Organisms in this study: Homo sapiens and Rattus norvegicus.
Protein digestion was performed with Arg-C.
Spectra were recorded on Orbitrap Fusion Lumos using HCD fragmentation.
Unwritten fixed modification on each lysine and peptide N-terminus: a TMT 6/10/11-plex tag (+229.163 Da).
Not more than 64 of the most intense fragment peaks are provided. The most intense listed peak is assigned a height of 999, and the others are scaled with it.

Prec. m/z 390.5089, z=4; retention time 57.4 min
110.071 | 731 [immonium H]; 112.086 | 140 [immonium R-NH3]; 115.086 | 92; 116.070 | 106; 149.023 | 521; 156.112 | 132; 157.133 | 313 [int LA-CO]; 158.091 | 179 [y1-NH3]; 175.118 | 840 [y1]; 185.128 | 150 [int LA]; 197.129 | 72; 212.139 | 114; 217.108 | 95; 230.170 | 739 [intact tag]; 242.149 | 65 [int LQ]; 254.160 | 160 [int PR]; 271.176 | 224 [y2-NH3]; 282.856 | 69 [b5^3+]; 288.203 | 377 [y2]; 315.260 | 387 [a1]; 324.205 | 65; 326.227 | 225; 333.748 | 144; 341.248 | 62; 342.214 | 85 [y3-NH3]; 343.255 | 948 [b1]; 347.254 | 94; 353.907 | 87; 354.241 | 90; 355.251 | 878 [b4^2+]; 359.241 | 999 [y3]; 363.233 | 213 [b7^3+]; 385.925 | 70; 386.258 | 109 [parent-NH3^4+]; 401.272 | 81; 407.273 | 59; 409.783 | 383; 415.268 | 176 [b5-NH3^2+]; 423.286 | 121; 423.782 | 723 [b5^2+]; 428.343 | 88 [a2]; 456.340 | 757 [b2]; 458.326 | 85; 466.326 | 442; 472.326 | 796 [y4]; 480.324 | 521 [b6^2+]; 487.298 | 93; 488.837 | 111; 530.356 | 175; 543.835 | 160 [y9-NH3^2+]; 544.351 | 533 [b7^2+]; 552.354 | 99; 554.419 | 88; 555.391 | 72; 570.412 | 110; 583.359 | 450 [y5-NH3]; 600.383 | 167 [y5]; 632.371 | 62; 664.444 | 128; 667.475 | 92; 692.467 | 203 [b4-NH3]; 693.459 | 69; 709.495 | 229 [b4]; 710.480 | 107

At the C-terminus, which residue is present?
Arginine [R].

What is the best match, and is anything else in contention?
1. IIPRHLQLAIR, very high

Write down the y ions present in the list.
y1, y2, y3, y4 and y5.